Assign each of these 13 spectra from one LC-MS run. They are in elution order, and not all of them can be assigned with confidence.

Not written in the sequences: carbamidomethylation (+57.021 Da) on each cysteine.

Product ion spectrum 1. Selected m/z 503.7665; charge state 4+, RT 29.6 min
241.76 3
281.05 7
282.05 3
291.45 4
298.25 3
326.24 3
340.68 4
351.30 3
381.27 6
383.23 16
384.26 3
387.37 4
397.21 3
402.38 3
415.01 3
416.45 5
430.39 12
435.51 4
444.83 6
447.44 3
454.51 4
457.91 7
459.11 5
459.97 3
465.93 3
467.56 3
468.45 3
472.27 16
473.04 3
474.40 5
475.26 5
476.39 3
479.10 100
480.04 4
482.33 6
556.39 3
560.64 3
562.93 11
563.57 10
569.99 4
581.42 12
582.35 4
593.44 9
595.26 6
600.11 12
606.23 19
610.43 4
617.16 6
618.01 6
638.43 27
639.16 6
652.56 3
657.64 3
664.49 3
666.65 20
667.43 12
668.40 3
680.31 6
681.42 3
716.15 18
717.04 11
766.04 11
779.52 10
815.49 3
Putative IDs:
1. VPEGQ[Deamidated]KPHCQGIVVVHAR	uncertain
2. VPEGQKPHCQ[Deamidated]GIVVVHAR	outside chance
Ion assignments (first sequence):
m/z 482.33: y4
m/z 581.42: y5
m/z 606.23: y16³⁺
m/z 326.24: b3
m/z 766.04: b14²⁺
m/z 298.25: a3
m/z 383.23: y3 or b4
m/z 638.43: y11²⁺ or y17³⁺
m/z 582.35: y5+i

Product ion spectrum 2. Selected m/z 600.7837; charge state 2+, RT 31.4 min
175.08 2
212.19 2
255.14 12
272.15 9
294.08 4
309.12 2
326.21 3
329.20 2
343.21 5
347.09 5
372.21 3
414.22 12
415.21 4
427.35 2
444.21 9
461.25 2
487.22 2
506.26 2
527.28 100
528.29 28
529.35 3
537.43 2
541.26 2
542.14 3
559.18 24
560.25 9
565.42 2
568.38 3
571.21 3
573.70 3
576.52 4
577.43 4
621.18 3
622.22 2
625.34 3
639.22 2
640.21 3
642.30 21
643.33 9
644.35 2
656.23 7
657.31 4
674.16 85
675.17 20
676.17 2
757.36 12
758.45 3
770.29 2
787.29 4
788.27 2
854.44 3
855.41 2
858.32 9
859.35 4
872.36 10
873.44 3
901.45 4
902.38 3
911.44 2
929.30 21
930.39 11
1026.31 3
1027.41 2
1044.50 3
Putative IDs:
1. [Formyl]-SGRDDDIAAPR	favoured
2. S[Formyl]GRDDDIAAPR	outside chance
Ion assignments (first sequence):
m/z 175.08: y1
m/z 272.15: y2
m/z 343.21: y3
m/z 414.22: y4
m/z 527.28: y5
m/z 642.30: y6
m/z 757.36: y7
m/z 872.36: y8
m/z 329.20: b3
m/z 444.21: b4
m/z 559.18: b5
m/z 674.16: b6
m/z 787.29: b7
m/z 858.32: b8
m/z 929.30: b9
m/z 1026.31: b10
m/z 255.14: y2-NH3
m/z 326.21: y3-NH3
m/z 625.34: y6-NH3
m/z 854.44: y8-H2O
m/z 541.26: b5-H2O
m/z 542.14: b5-NH3
m/z 656.23: b6-H2O
m/z 770.29: b7-NH3
m/z 911.44: b9-H2O
m/z 415.21: y4+i
m/z 528.29: y5+i
m/z 560.25: b5+i
m/z 643.33: y6+i
m/z 675.17: b6+i
m/z 758.45: y7+i
m/z 788.27: b7+i
m/z 859.35: b8+i
m/z 873.44: y8+i
m/z 930.39: b9+i

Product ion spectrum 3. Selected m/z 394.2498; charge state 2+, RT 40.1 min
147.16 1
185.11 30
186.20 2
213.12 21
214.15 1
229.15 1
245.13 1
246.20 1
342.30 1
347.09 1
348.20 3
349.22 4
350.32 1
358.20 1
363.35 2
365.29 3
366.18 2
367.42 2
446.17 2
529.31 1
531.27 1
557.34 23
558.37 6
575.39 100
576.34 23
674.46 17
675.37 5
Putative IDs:
1. IVT[Formyl]SLVK	probable
PTMs: formylation on T3; Calculated monoisotopic mass: 786.4851 Da; Mass error: -0.1 ppm; Share of listed intensity explained: 86%; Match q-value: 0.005; Stretches of unproven order: T3-V6
Ion assignments:
m/z 147.16: y1
m/z 575.39: y5
m/z 674.46: y6
m/z 213.12: b2
m/z 557.34: y5-H2O
m/z 185.11: a2
m/z 576.34: y5+i
m/z 675.37: y6+i

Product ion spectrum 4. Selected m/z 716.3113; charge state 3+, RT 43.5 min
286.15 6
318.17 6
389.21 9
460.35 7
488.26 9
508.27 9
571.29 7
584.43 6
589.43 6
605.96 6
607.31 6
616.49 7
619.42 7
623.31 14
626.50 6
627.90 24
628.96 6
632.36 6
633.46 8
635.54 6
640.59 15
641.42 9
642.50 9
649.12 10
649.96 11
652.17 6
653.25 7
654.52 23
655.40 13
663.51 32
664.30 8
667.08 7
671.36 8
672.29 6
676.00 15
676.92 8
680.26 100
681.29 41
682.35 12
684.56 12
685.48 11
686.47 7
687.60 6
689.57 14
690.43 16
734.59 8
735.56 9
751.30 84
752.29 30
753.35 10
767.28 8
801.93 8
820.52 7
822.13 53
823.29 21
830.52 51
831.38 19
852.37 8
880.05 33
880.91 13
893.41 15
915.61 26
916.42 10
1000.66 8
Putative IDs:
1. FGLAVGGHNGN[Deamidated]GGDAAAGDDSMR	uncertain
2. FGLAVGGHN[Deamidated]GNGGDAAAGDDSMR	outside chance
Ion assignments (first sequence):
m/z 508.27: y4
m/z 623.31: y5
m/z 680.26: y6
m/z 751.30: y7
m/z 893.41: y9
m/z 801.93: y17²⁺
m/z 830.52: y18²⁺
m/z 880.05: y19²⁺
m/z 915.61: y20²⁺
m/z 1000.66: y22²⁺
m/z 318.17: b3
m/z 389.21: b4
m/z 488.26: b5
m/z 627.90: b14²⁺
m/z 663.51: b15²⁺
m/z 734.59: b17²⁺
m/z 820.52: b19²⁺
m/z 654.52: b15-H2O²⁺
m/z 681.29: y6+i
m/z 752.29: y7+i

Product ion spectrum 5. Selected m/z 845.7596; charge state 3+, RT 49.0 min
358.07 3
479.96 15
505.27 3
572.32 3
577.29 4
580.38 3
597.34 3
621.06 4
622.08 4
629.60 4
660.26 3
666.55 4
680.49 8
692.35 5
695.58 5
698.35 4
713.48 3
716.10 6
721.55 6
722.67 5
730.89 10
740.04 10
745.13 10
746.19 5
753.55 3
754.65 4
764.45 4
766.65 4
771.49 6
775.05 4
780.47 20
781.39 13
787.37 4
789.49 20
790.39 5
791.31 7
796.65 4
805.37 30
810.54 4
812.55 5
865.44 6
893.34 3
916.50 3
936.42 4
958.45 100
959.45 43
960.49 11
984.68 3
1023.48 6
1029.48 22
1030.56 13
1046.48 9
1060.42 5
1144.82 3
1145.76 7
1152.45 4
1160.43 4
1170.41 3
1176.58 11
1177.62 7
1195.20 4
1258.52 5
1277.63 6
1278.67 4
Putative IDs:
1. [Formyl]-VETGTM[Oxidation]KPGDVVTFAPANVTTEVK	uncertain
2. VET[Formyl]GTM[Oxidation]KPGDVVTFAPANVTTEVK	outside chance
3. VETGT[Formyl]M[Oxidation]KPGDVVTFAPANVTTEVK	outside chance
Ion assignments (first sequence):
m/z 577.29: y5
m/z 958.45: y9
m/z 479.96: y9²⁺
m/z 1029.48: y10
m/z 1176.58: y11
m/z 1277.63: y12
m/z 358.07: b3
m/z 791.31: b7
m/z 1060.42: b10
m/z 1258.52: b12
m/z 789.49: b15²⁺
m/z 1195.20: b23²⁺
m/z 780.47: b15-H2O²⁺
m/z 745.13: b14-H2O²⁺ or b14-NH3²⁺
m/z 959.45: y9+i
m/z 1177.62: y11+i
m/z 1278.67: y12+i

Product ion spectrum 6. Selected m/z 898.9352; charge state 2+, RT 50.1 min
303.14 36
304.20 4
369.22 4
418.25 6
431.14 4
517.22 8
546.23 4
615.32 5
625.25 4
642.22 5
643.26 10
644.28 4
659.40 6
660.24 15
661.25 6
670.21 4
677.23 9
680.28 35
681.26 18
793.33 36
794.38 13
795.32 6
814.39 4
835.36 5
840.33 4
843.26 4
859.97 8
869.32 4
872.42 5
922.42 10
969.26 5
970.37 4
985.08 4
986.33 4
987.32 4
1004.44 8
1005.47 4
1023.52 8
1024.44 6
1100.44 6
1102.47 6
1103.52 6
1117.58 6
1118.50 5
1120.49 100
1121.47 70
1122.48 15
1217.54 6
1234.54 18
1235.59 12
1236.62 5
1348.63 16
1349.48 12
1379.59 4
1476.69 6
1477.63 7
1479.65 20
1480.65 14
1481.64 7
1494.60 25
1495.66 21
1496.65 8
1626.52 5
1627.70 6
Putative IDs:
1. [Acetyl]-KFMNNPTEIYVDQR	probable
PTMs: acetylation on the N-terminus; Calculated monoisotopic mass: 1795.8563 Da; Mass error: -0.3 ppm; Share of listed intensity explained: 80%; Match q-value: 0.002; Stretches of unproven order: K1-F2, Q13-R14
Ion assignments:
m/z 303.14: y2
m/z 418.25: y3
m/z 517.22: y4
m/z 680.28: y5
m/z 793.33: y6
m/z 922.42: y7
m/z 1023.52: y8
m/z 1120.49: y9
m/z 1234.54: y10
m/z 1348.63: y11
m/z 1479.65: y12
m/z 677.23: b5
m/z 1004.44: b8
m/z 1117.58: b9
m/z 1379.59: b11
m/z 1494.60: b12
m/z 1102.47: y9-H2O
m/z 1103.52: y9-NH3
m/z 1217.54: y10-NH3
m/z 431.14: b3-H2O
m/z 546.23: b4-NH3
m/z 660.24: b5-NH3
m/z 986.33: b8-H2O
m/z 987.32: b8-NH3
m/z 1100.44: b9-NH3
m/z 1476.69: b12-H2O
m/z 1477.63: b12-NH3
m/z 661.25: b5-NH3+i
m/z 681.26: y5+i
m/z 794.38: y6+i
m/z 1024.44: y8+i
m/z 1118.50: b9+i
m/z 1121.47: y9+i
m/z 1235.59: y10+i
m/z 1349.48: y11+i
m/z 1480.65: y12+i
m/z 1495.66: b12+i

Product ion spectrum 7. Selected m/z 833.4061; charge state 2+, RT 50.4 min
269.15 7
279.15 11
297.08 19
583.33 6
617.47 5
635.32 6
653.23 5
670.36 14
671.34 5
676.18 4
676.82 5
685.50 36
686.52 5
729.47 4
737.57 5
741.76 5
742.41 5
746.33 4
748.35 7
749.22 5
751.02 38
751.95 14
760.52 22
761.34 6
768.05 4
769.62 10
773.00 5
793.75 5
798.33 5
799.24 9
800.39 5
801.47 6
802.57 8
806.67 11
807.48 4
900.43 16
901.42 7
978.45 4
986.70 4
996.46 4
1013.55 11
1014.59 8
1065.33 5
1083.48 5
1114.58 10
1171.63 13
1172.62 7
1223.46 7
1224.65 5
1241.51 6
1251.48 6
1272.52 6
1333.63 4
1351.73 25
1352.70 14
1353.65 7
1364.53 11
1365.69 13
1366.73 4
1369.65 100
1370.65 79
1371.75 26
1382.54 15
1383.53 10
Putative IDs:
1. [Formyl]-HMPTGTLTESWLHK	favoured
Ion assignments:
m/z 583.33: y4
m/z 670.36: y5
m/z 799.24: y6
m/z 900.43: y7
m/z 1013.55: y8
m/z 1114.58: y9
m/z 1171.63: y10
m/z 1369.65: y12
m/z 685.50: y12²⁺
m/z 751.02: y13²⁺
m/z 297.08: b2
m/z 653.23: b6
m/z 1083.48: b10
m/z 1382.54: b12
m/z 760.52: b13²⁺
m/z 1351.73: y12-H2O
m/z 279.15: b2-H2O
m/z 748.35: b7-H2O
m/z 978.45: b9-H2O
m/z 1251.48: b11-H2O
m/z 1364.53: b12-H2O
m/z 269.15: a2
m/z 1241.51: a11
m/z 671.34: y5+i
m/z 800.39: y6+i
m/z 901.42: y7+i
m/z 1014.59: y8+i
m/z 1172.62: y10+i
m/z 1370.65: y12+i
m/z 1383.53: b12+i

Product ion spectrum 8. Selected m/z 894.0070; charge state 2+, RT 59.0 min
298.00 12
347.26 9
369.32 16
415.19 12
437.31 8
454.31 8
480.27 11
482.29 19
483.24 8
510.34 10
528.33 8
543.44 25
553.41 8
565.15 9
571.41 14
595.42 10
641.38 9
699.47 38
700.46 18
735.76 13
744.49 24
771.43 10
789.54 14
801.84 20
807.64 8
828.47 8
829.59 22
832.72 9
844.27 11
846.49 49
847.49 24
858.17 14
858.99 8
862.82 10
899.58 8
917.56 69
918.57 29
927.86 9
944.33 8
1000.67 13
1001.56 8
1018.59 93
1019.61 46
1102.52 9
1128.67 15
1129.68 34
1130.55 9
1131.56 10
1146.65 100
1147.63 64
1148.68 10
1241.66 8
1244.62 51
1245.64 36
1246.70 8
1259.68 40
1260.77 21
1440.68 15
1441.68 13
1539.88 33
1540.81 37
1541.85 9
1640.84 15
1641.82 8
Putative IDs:
1. ALDS[Formyl]LIQTAFRPVVTK	probable
PTMs: formylation on S4; Calculated monoisotopic mass: 1785.9989 Da; Mass error: +0.3 ppm; Share of listed intensity explained: 72%; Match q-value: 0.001; Stretches of unproven order: A1-L2, P12-V13
Ion assignments:
m/z 347.26: y3
m/z 543.44: y5
m/z 699.47: y6
m/z 846.49: y7
m/z 917.56: y8
m/z 1018.59: y9
m/z 1146.65: y10
m/z 1259.68: y11
m/z 744.49: y13²⁺
m/z 801.84: y14²⁺
m/z 415.19: b4
m/z 528.33: b5
m/z 641.38: b6
m/z 1244.62: b11
m/z 1440.68: b13
m/z 1539.88: b14
m/z 1640.84: b15
m/z 828.47: y7-H2O
m/z 899.58: y8-H2O
m/z 1000.67: y9-H2O
m/z 1128.67: y10-H2O
m/z 1241.66: y11-H2O
m/z 700.46: y6+i
m/z 847.49: y7+i
m/z 918.57: y8+i
m/z 1019.61: y9+i
m/z 1147.63: y10+i
m/z 1245.64: b11+i
m/z 1260.77: y11+i
m/z 1441.68: b13+i
m/z 1540.81: b14+i
m/z 1641.82: b15+i

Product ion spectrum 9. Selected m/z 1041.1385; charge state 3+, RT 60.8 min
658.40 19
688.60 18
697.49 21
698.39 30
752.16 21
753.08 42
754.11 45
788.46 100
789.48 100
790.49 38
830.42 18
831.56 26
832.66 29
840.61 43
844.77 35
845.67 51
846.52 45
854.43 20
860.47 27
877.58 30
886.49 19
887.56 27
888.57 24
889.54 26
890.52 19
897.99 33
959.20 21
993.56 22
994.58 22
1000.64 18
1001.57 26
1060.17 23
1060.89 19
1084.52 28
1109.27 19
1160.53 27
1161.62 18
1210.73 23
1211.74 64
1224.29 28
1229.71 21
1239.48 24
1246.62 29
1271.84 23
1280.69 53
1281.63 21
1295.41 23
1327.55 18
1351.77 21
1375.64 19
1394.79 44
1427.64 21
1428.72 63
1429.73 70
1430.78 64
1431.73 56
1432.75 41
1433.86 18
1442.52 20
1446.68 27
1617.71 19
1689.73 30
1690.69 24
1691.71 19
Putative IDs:
1. FWEVIS[Formyl]DEHGVDPTGTYQGDSDLQLER	outside chance
Ion assignments:
m/z 658.40: y5
m/z 860.47: y7
m/z 1160.53: y10
m/z 840.61: y15²⁺
m/z 897.99: y16²⁺
m/z 1109.27: y20²⁺
m/z 1280.69: y23²⁺
m/z 1394.79: y25²⁺
m/z 1327.55: b11
m/z 1442.52: b12
m/z 831.56: y15-H2O²⁺
m/z 1161.62: y10+i

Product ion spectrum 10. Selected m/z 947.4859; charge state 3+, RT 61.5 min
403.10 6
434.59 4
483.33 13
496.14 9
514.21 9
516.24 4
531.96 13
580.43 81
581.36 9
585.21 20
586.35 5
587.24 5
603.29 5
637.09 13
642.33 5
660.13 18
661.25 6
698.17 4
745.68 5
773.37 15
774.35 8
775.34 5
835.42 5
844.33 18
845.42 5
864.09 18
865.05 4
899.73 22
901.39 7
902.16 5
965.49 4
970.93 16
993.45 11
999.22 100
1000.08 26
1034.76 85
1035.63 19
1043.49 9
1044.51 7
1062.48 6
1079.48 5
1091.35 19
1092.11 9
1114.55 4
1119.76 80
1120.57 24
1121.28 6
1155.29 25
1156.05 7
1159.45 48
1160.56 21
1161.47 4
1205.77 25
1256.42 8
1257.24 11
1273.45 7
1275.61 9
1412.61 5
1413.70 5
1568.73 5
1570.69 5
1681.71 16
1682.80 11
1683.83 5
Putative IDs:
1. [Formyl]-ATETTAGIAGAAAGQLGVLPPPPGTEEHAK	probable
PTMs: formylation on the N-terminus; Calculated monoisotopic mass: 2839.4352 Da; Mass error: +0.2 ppm; Share of listed intensity explained: 77%; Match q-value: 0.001; Stretches of unproven order: A1-E3, Q15-L16, G17-V18, P23-K30
Ion assignments:
m/z 434.59: y8²⁺
m/z 965.49: y9
m/z 483.33: y9²⁺
m/z 1062.48: y10
m/z 1159.45: y11
m/z 580.43: y11²⁺
m/z 835.42: y16²⁺
m/z 864.09: y17²⁺
m/z 899.73: y18²⁺
m/z 970.93: y20²⁺
m/z 999.22: y21²⁺
m/z 1034.76: y22²⁺
m/z 1091.35: y23²⁺
m/z 1119.76: y24²⁺
m/z 1155.29: y25²⁺
m/z 1205.77: y26²⁺
m/z 1256.42: y27²⁺
m/z 603.29: b6
m/z 660.13: b7
m/z 773.37: b8
m/z 844.33: b9
m/z 901.39: b10
m/z 1043.49: b12
m/z 1412.61: b16
m/z 1568.73: b18
m/z 1681.71: b19
m/z 585.21: b6-H2O
m/z 403.10: a4
m/z 531.96: b5 or y10²⁺
m/z 586.35: b6-H2O+i
m/z 661.25: b7+i
m/z 774.35: b8+i
m/z 845.42: b9+i
m/z 1044.51: b12+i
m/z 1160.56: y11+i
m/z 1413.70: b16+i
m/z 1682.80: b19+i

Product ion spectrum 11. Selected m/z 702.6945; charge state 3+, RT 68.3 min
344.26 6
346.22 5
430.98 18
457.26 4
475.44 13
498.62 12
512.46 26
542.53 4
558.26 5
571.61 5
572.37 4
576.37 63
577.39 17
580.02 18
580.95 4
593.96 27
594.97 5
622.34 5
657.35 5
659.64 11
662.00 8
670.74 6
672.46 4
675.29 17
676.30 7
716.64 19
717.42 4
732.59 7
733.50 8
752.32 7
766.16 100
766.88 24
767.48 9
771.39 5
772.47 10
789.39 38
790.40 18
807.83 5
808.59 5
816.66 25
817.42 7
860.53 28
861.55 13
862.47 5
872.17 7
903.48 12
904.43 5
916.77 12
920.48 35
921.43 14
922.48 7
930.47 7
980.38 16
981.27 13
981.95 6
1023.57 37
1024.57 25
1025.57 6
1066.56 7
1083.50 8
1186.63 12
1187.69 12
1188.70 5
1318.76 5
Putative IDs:
1. [Delta:H(2)C(2)]-LTLHGLAQYYMNVTEAQK	uncertain
Ion assignments:
m/z 346.22: y3
m/z 475.44: y4
m/z 576.37: y5
m/z 675.29: y6
m/z 789.39: y7
m/z 920.48: y8
m/z 1083.50: y9
m/z 542.53: y9²⁺
m/z 732.59: b7
m/z 860.53: b8
m/z 430.98: b8²⁺
m/z 1023.57: b9
m/z 512.46: b9²⁺
m/z 1186.63: b10
m/z 593.96: b10²⁺
m/z 659.64: b11²⁺
m/z 716.64: b12²⁺
m/z 766.16: b13²⁺
m/z 816.66: b14²⁺
m/z 916.77: b16²⁺
m/z 980.38: b17²⁺
m/z 457.26: y4-H2O
m/z 558.26: y5-H2O
m/z 657.35: y6-H2O
m/z 772.47: y7-NH3
m/z 903.48: y8-NH3
m/z 577.39: y5+i
m/z 676.30: y6+i
m/z 790.40: y7+i
m/z 861.55: b8+i
m/z 904.43: y8-NH3+i
m/z 921.43: y8+i
m/z 1024.57: b9+i

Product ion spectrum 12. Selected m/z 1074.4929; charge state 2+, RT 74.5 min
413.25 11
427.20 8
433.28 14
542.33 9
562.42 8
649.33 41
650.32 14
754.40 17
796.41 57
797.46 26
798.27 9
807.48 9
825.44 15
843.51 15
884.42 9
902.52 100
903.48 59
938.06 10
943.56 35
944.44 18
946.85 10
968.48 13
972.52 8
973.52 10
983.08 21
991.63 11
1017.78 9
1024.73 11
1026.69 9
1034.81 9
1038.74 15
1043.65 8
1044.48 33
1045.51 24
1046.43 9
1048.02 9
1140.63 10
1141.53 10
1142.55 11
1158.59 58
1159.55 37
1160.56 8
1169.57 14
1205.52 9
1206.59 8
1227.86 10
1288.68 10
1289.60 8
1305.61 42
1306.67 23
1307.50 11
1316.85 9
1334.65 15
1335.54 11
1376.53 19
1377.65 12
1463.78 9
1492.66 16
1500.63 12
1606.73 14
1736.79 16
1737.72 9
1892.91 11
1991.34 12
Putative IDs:
1. [Acetyl]-TIGVEDDAFNTFFSETGAGK	favoured
Ion assignments:
m/z 433.28: y5
m/z 562.42: y6
m/z 649.33: y7
m/z 796.41: y8
m/z 943.56: y9
m/z 1044.48: y10
m/z 1158.59: y11
m/z 1305.61: y12
m/z 1376.53: y13
m/z 1606.73: y15
m/z 413.25: b4
m/z 542.33: b5
m/z 843.51: b8
m/z 1205.52: b11
m/z 1140.63: y11-H2O
m/z 1288.68: y12-NH3
m/z 754.40: b7-H2O
m/z 825.44: b8-H2O
m/z 972.52: b9-H2O
m/z 1334.65: b12-H2O
m/z 650.32: y7+i
m/z 797.46: y8+i
m/z 944.44: y9+i
m/z 1045.51: y10+i
m/z 1159.55: y11+i
m/z 1206.59: b11+i
m/z 1289.60: y12-NH3+i
m/z 1306.67: y12+i
m/z 1335.54: b12-H2O+i
m/z 1377.65: y13+i

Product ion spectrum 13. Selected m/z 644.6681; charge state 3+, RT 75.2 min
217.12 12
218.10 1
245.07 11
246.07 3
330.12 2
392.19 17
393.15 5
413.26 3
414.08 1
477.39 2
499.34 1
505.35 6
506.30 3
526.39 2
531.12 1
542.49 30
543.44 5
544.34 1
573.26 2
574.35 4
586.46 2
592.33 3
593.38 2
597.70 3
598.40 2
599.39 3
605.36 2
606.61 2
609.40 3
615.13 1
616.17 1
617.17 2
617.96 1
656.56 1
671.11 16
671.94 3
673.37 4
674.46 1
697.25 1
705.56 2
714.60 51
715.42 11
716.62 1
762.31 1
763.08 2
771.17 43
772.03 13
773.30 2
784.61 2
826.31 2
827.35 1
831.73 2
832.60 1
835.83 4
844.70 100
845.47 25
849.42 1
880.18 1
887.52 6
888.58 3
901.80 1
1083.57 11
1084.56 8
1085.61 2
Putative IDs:
1. [Delta:H(2)C(2)]-AFFLSAGEPVDVFIHEK	probable
PTMs: an acetaldehyde adduct on the N-terminus; Calculated monoisotopic mass: 1930.9829 Da; Mass error: -0.2 ppm; Share of listed intensity explained: 73%; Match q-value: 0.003; Stretches of unproven order: A1-F2, A6-E8, P9-V10, D11-V12, H15-K17
Ion assignments:
m/z 413.26: y3
m/z 526.39: y4
m/z 673.37: y5
m/z 887.52: y7
m/z 1083.57: y9
m/z 542.49: y9²⁺
m/z 671.11: y12²⁺
m/z 714.60: y13²⁺
m/z 771.17: y14²⁺
m/z 844.70: y15²⁺
m/z 245.07: b2
m/z 392.19: b3
m/z 505.35: b4
m/z 592.33: b5
m/z 849.42: b8
m/z 574.35: b5-H2O
m/z 217.12: a2
m/z 393.15: b3+i
m/z 593.38: b5+i
m/z 674.46: y5+i
m/z 888.58: y7+i
m/z 1084.56: y9+i

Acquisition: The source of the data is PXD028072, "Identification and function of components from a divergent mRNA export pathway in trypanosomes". Material from Trypanosoma cruzi Dm28c was analysed. Conditions of this sample: strain: Dm28c; treatment: pull-down bait TcSub2. Digestion protease: trypsin. Mass spectrometer: LTQ Orbitrap XL ETD. The fragment scans are low resolution (about ±0.5 m/z).